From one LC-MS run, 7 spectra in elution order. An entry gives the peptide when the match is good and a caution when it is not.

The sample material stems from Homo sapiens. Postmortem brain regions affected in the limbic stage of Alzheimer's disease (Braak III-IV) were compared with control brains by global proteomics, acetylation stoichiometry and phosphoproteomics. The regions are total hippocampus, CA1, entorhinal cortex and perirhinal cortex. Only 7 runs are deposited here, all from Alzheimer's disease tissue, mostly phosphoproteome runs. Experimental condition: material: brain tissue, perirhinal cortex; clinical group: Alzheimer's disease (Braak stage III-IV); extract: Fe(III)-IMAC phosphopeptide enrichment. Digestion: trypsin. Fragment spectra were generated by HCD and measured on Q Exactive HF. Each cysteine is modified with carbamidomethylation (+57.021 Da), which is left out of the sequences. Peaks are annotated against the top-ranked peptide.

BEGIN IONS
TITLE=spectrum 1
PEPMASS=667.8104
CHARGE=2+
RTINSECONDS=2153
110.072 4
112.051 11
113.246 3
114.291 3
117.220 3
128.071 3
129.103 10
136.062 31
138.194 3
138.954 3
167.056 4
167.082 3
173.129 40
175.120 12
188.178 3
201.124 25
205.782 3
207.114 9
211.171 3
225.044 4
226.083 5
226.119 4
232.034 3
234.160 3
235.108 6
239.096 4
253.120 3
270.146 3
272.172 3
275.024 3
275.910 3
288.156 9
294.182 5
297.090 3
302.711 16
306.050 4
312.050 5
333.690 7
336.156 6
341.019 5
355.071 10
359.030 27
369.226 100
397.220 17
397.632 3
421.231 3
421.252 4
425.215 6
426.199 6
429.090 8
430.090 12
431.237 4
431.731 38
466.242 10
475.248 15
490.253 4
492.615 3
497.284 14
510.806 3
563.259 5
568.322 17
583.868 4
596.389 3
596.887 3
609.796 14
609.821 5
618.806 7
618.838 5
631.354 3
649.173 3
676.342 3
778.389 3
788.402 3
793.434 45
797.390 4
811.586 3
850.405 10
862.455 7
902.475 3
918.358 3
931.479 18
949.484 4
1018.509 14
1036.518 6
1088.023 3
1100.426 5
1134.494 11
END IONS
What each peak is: {"175.120": "y1+ +R", "272.172": "y2+ +P", "369.226": "y3+ +P", "497.284": "y4+ +Q", "568.322": "y5+ +A", "793.434": "y7+ +PQ", "397.220": "y7++", "1134.494": "y10+ +SSS[Phospho]", "201.124": "b2+ +SL", "288.156": "b3+ +S", "862.455": "y8-H3PO4+", "431.731": "y8-H3PO4++", "949.484": "y9-H3PO4+", "475.248": "y9-H3PO4++", "1036.518": "y10-H3PO4+", "270.146": "b3-H2O+", "173.129": "a2+", "226.119": "int(PQ)", "425.215": "int(PQAQ)"}
Sequence: SLSSS[Phospho]PQAQPPR
Assignment confidence: 98%
Not ruled out: n/a
Calculated mass: 1333.6027 Da
Intensity explained: 48%
Cleavages seen: 8 of 11
Protein: GRIP1-associated protein 1 (GRIPAP1, Q4V328)
Order not fixed by the main ion series: S1-L2, S4-S5, P6-Q7

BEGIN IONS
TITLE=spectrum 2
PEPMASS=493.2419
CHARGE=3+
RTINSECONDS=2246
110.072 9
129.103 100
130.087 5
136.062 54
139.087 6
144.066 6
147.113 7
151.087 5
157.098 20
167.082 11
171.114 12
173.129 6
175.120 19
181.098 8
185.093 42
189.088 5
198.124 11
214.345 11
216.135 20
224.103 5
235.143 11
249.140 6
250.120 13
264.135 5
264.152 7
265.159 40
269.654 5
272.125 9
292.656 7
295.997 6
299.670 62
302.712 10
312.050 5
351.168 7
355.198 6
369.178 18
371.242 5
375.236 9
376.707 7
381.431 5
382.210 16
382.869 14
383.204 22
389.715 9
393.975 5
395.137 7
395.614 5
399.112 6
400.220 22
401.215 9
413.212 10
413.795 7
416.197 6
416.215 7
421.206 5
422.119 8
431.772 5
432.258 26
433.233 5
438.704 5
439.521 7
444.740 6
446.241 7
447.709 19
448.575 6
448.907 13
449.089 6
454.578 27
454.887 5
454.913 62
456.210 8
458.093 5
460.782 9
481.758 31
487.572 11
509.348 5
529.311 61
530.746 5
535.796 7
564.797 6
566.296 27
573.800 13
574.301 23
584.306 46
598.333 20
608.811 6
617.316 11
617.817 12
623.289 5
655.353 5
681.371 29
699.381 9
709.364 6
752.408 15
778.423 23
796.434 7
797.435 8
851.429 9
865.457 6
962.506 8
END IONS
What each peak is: {"175.120": "y1+ +R", "375.236": "y3+ +SL", "432.258": "y4+ +G", "529.311": "y5+ +P", "265.159": "y5++", "447.709": "y8++ +PTS[Phospho]", "216.135": "b2+ +KS", "157.098": "b3++ +P", "400.220": "b4+ +S", "249.140": "b5++ +P", "584.306": "b6+ +S", "292.656": "b6++", "598.333": "y6-H3PO4+", "299.670": "y6-H3PO4++", "699.381": "y7-H3PO4+", "796.434": "y8-H3PO4+", "438.704": "y8-H2O++", "530.746": "y10-H2O++", "198.124": "b2-H2O+", "382.210": "b4-H2O+", "566.296": "b6-H2O+", "851.429": "b9-H3PO4+", "272.125": "int(SPS)", "355.198": "int(PGSL)", "369.178": "int(SPSP)"}
Sequence: KSPSPSPTS[Phospho]PGSLR
Assignment confidence: 98%
Not ruled out: n/a
Calculated mass: 1476.6974 Da
Intensity explained: 36%
Cleavages seen: 9 of 13
Protein: Serine/threonine-protein kinase DCLK1 (DCLK1, O15075)
Peptide ends: one end was not made by the enzyme
Order not fixed by the main ion series: K1-S2, P7-S9, S12-L13

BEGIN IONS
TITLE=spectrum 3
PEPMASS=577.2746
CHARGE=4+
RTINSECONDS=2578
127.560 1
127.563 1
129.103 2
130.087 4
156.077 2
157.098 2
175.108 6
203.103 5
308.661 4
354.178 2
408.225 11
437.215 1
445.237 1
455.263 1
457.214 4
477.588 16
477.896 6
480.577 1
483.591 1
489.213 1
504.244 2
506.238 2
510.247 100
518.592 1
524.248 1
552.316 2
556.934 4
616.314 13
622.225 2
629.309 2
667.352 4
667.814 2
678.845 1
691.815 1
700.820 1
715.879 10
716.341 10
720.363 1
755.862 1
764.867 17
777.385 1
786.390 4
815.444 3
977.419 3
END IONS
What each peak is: nothing assigned
Sequence: no peptide assigned

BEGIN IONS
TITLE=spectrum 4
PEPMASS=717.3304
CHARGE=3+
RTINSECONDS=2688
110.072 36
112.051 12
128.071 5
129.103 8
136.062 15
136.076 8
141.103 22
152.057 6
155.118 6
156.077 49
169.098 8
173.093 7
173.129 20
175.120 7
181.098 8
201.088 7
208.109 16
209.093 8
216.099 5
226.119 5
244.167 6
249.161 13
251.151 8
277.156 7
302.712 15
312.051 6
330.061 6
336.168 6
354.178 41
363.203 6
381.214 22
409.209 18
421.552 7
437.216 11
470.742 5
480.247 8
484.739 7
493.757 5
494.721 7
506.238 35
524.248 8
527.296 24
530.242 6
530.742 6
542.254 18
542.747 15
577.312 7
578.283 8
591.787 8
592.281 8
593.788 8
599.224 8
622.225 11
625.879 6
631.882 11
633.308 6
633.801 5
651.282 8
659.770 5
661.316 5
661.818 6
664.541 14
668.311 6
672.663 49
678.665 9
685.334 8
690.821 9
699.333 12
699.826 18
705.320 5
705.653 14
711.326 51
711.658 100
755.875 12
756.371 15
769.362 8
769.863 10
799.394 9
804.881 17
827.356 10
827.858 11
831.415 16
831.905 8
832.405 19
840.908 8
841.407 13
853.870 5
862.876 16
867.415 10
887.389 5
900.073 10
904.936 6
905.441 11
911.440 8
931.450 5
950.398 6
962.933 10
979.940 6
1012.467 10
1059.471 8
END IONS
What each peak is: {"156.077": "y1+ +H", "354.178": "y3+ +PT", "542.254": "y5+ +ST", "827.356": "y14++", "862.876": "y15++ +A", "962.933": "y17++ +SI", "226.119": "b2+ +QP", "336.168": "y3-H2O+", "437.216": "y4-H2O+", "524.248": "y5-H2O+", "853.870": "y15-H2O++", "208.109": "b2-H2O+", "209.093": "b2-NH3+", "409.209": "b4-NH3+", "480.247": "b5-NH3+", "831.415": "b8-H3PO4+", "484.739": "b9-H3PO4++", "591.787": "b11-H3PO4++", "699.333": "b13-H3PO4++", "755.875": "b14-H3PO4++", "799.394": "b15-H3PO4++", "711.326": "p-H2O+++", "711.658": "p-NH3+++", "110.072": "Imm-H", "756.371": "b14-H3PO4++ M+1", "827.858": "y14++ M+1"}
Sequence: QPSIAS[Phospho]QHHDVTNISTPTH
Assignment confidence: 50%
Not ruled out: QPSIASQHHDVT[Phospho]NISTPTH [40%]

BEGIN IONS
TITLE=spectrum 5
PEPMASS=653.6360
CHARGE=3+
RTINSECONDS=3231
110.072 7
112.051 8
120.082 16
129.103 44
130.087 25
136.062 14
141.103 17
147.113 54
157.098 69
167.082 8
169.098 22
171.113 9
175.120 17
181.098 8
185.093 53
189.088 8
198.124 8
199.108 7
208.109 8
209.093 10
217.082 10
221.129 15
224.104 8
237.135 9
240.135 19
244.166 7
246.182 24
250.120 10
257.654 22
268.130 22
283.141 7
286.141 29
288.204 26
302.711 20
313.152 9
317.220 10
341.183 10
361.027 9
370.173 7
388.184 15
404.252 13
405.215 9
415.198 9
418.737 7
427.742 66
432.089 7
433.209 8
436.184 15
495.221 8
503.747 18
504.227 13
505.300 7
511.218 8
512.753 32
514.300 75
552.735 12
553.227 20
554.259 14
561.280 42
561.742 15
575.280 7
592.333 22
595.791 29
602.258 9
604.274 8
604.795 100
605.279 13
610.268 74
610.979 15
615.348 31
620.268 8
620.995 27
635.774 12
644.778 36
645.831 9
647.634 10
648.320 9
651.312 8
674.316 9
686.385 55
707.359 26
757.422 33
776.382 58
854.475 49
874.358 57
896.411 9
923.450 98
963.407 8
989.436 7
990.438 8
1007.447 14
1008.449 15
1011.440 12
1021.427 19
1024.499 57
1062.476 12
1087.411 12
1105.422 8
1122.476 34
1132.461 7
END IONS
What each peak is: {"175.120": "y1+ +R", "288.204": "y2+ +I", "514.300": "y4+ +PE", "257.654": "y4++", "615.348": "y5+ +T", "686.385": "y6+ +A", "757.422": "y7+ +A", "854.475": "y8+ +P", "427.742": "y8++", "388.184": "b4+", "1105.422": "b11+", "418.737": "y8-H2O++", "283.141": "b3-H2O+", "370.173": "b4-H2O+", "554.259": "b6-H2O+", "651.312": "b7-H2O+", "1007.447": "b11-H3PO4+", "1087.411": "b11-H2O+", "504.227": "b11-H3PO4++", "674.316": "b15-H3PO4++", "647.634": "p-H2O+++", "240.135": "int(PAA)", "341.183": "int(PAAT)", "1008.449": "b11-H3PO4+ M+1"}
Sequence: GN[Deamidated]KSPSPPDGS[Phospho]PAATPEIR
Assignment confidence: 90%
Not ruled out: n/a
Calculated mass: 1957.8783 Da
Intensity explained: 25%
Cleavages seen: 8 of 18
Protein: Myc box-dependent-interacting protein 1 (BIN1, O00499)
Order not fixed by the main ion series: G1-S4, P5-S11, P16-E17

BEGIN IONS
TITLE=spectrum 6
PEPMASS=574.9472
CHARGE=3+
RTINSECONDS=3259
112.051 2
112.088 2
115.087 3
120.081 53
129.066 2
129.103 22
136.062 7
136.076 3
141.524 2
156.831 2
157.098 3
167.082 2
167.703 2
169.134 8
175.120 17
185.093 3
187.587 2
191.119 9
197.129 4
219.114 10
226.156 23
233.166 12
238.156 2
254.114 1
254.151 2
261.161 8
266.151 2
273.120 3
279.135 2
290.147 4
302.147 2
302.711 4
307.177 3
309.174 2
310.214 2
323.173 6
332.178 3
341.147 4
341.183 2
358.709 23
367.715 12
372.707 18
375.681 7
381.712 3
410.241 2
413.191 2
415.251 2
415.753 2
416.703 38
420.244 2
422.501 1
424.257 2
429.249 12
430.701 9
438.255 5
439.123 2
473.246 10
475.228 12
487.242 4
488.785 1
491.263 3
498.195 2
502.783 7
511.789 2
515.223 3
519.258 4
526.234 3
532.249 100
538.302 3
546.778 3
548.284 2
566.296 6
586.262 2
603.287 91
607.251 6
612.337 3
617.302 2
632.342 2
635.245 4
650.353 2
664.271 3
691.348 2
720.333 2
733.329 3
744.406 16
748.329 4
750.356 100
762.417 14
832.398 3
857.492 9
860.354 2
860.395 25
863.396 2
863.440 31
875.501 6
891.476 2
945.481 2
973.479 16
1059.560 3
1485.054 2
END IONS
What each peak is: {"175.120": "y1+ +R", "290.147": "y2+ +D", "475.228": "y4+ +GQ", "532.249": "y5+ +G", "603.287": "y6+ +A", "302.147": "y6++", "750.356": "y7+ +F", "375.681": "y7++", "863.440": "y8+ +I", "1059.560": "y10+ +PV", "226.156": "b2+ +PK", "410.241": "b4+ +PS", "664.271": "b6+ +SS[Phospho]", "860.395": "b8+ +PV", "430.701": "b8++", "973.479": "b9+ +I", "487.242": "b9++", "273.120": "y2-NH3+", "515.223": "y5-NH3+", "586.262": "y6-NH3+", "733.329": "y7-NH3+", "945.481": "y9-NH3+", "473.246": "y9-NH3++", "566.296": "b6-H3PO4+", "332.178": "b7-H3PO4++", "762.417": "b8-H3PO4+", "381.712": "b8-H3PO4++", "875.501": "b9-H3PO4+", "438.255": "b9-H3PO4++", "511.789": "b10-H3PO4++", "832.398": "a8+", "129.066": "int(AG)", "157.098": "int(PS-CO)", "167.082": "int(PS-H2O)", "169.134": "int(PV-CO)", "185.093": "int(PS)", "191.119": "int(FA-CO)", "197.129": "int(PV)", "219.114": "int(FA)", "233.166": "int(IF-CO)", "261.161": "int(IF)", "310.214": "int(PVI)", "439.123": "int(PSSS[Phospho])", "635.245": "int(PSSS[Phospho]PV)", "112.088": "Imm-R-NH3", "120.081": "Imm-F"}
Sequence: PKPSSS[Phospho]PVIFAGGQDR
Assignment confidence: 60%
Not ruled out: PKPSS[Phospho]SPVIFAGGQDR [35%]
Protein: Poly(rC)-binding protein 2 (PCBP2, Q15366)

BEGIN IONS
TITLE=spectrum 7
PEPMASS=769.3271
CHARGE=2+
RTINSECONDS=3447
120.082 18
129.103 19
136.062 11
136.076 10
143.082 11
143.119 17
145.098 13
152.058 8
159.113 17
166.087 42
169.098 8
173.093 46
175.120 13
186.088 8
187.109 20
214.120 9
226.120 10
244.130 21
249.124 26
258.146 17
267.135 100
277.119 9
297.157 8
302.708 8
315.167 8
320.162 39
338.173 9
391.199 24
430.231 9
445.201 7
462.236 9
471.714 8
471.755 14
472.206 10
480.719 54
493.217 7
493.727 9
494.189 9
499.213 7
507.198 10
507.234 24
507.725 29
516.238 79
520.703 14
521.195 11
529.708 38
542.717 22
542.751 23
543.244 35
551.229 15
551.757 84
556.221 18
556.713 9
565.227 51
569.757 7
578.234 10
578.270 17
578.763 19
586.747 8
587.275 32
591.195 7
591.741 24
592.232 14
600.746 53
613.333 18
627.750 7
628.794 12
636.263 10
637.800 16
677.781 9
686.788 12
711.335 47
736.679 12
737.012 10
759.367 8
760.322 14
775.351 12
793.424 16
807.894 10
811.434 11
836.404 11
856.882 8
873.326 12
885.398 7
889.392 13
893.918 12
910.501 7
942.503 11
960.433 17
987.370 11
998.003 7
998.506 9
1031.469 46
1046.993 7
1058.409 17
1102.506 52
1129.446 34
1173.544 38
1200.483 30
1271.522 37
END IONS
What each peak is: {"166.087": "y1+ +F", "267.135": "y2+ +T", "338.173": "y3+ +A", "591.195": "b5+", "873.326": "b8+ +GPQ", "987.370": "b9+ +N", "494.189": "b9++", "1058.409": "b10+ +A", "529.708": "b10++", "1129.446": "b11+ +A", "565.227": "b11++", "1200.483": "b12+ +A", "600.746": "b12++", "1271.522": "b13+ +A", "636.263": "b13++", "686.788": "b14++ +T", "249.124": "y2-H2O+", "320.162": "y3-H2O+", "391.199": "y4-H2O+", "462.236": "y5-H2O+", "493.217": "b5-H3PO4+", "775.351": "b8-H3PO4+", "889.392": "b9-H3PO4+", "445.201": "b9-H3PO4++", "960.433": "b10-H3PO4+", "480.719": "b10-H3PO4++", "520.703": "b10-H2O++", "521.195": "b10-NH3++", "1031.469": "b11-H3PO4+", "516.238": "b11-H3PO4++", "556.221": "b11-H2O++", "556.713": "b11-NH3++", "1102.506": "b12-H3PO4+", "551.757": "b12-H3PO4++", "591.741": "b12-H2O++", "592.232": "b12-NH3++", "1173.544": "b13-H3PO4+", "587.275": "b13-H3PO4++", "627.750": "b13-NH3++", "637.800": "b14-H3PO4++", "677.781": "b14-H2O++", "760.322": "p-H2O++", "143.082": "int(AA)", "145.098": "int(AT-CO)", "173.093": "int(AT)", "186.088": "int(NA)", "214.120": "int(AAA)", "226.120": "int(PQ)", "244.130": "int(AAT)", "315.167": "int(AAAT)", "120.082": "Imm-F"}
Sequence: T[Phospho]GSQHGPQNAAAATF
Assignment confidence: 65%
Not ruled out: TGS[Phospho]QHGPQNAAAATF [30%]
Protein: Catenin delta-2 (CTNND2, Q9UQB3)